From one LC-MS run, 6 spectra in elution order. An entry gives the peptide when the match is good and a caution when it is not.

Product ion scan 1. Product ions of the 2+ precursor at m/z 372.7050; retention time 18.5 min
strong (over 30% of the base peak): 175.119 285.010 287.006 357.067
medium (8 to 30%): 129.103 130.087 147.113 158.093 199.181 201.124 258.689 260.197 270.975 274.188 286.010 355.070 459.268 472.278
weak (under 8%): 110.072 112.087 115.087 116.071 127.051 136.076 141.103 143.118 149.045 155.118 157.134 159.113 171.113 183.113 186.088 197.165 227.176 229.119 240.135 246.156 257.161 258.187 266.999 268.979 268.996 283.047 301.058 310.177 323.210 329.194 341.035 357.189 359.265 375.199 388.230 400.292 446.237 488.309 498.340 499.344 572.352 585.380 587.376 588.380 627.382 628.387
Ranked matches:
1. GDLANVR, 45%
2. GDIGQVR, 40%
Different peptides fit this precursor.
Peaks accounted for, assuming the first: 175.119 = y1, 274.188 = y2, 388.230 = y3, 459.268 = y4, 572.352 = y5, 158.093 = y1-NH3, 257.161 = y2-NH3, 112.087 = imm. R-NH3

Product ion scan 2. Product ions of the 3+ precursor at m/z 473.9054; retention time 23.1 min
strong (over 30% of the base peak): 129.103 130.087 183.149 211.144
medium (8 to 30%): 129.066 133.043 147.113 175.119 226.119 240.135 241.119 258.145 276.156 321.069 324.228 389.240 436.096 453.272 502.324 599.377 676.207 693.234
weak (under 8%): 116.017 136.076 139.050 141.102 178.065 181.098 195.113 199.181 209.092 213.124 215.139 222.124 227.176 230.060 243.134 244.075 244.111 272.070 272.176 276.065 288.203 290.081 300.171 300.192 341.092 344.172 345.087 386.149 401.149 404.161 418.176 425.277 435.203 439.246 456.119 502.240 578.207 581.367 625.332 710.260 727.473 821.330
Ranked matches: unidentified

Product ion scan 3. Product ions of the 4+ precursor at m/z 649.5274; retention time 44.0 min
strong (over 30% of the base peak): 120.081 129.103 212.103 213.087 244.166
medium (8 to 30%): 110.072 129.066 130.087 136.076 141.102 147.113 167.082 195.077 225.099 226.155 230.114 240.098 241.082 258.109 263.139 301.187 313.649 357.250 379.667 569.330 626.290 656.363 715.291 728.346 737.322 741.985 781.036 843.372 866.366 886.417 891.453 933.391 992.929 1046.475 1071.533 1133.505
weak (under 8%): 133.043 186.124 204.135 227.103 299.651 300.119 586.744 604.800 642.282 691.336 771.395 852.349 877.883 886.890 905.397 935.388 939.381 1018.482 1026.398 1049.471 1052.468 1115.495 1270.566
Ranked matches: no peptide assigned

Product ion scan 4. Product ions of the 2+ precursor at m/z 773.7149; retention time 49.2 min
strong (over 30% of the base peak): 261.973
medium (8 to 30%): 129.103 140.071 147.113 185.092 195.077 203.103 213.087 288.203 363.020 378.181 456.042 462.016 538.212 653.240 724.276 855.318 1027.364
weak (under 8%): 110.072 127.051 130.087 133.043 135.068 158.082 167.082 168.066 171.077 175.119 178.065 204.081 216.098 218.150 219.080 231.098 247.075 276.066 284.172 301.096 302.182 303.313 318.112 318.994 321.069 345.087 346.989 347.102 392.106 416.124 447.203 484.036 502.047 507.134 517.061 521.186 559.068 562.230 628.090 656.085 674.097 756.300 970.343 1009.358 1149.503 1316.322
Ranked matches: no confident match

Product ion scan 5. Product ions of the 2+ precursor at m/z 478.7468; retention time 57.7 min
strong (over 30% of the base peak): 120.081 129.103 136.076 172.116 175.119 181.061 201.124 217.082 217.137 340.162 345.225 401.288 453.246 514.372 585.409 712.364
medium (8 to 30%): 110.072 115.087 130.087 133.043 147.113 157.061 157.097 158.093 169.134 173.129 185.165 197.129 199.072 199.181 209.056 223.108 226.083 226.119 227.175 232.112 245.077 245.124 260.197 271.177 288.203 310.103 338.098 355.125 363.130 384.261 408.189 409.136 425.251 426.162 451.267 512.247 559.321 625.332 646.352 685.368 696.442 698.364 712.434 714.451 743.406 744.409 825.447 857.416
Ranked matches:
1. VGDSFYIR, 90%
Cleavages seen: 6 of 7; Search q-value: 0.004
Peaks accounted for: 175.119 = y1, 288.203 = y2, 451.267 = y3, 685.368 = y5, 857.416 = y7, 157.097 = b2, 158.093 = y1-NH3, 271.177 = y2-NH3, 129.103 = a2, 120.081 = imm. F, 136.076 = imm. Y
Probable second peptide in the scan: ENEALLLR, 2+, precursor 479.27. Ions: 401.288 = y3, 514.372 = y4, 585.409 = y5, 714.451 = y6

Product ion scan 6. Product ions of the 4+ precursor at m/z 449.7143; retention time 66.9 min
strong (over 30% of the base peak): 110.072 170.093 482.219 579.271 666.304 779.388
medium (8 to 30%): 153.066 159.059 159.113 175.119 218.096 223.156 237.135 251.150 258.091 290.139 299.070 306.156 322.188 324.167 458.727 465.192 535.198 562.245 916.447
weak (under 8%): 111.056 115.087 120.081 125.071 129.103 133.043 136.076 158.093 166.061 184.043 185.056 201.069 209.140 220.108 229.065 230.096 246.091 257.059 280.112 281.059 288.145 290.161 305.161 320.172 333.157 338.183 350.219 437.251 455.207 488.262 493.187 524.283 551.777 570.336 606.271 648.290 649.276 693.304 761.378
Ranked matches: unassigned
Some peaks fit a peptide that may have been co-isolated: NMSVHLSPC(+57.02)FR, 3+, precursor 449.88. Ions: 175.119 = y1, 246.091 = b2, 322.188 = y2, 482.219 = y3, 579.271 = y4, 666.304 = y5, 779.388 = y6, 916.447 = y7

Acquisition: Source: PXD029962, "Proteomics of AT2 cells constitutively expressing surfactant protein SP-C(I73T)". Sample: Mus musculus. Proteomic comparison of isolated lung alveolar type 2 cells from postnatal day 21 mice. Mice carry the surfactant protein C I73T knock-in mutation, with or without AT2-specific Emc3 deletion, and are compared with controls. The aim is to see how Emc3 loss changes the proteome altered by the mutation. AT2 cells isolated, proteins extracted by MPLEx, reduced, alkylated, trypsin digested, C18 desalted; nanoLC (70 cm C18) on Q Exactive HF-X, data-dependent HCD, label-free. The sample: strain: C57BL/6J; material: isolated lung alveolar type 2 cells; genotype: Sftpc I73T knock-in (I73T/CreERT). The enzyme used for digestion was trypsin. MS2 fragmentation method: HCD.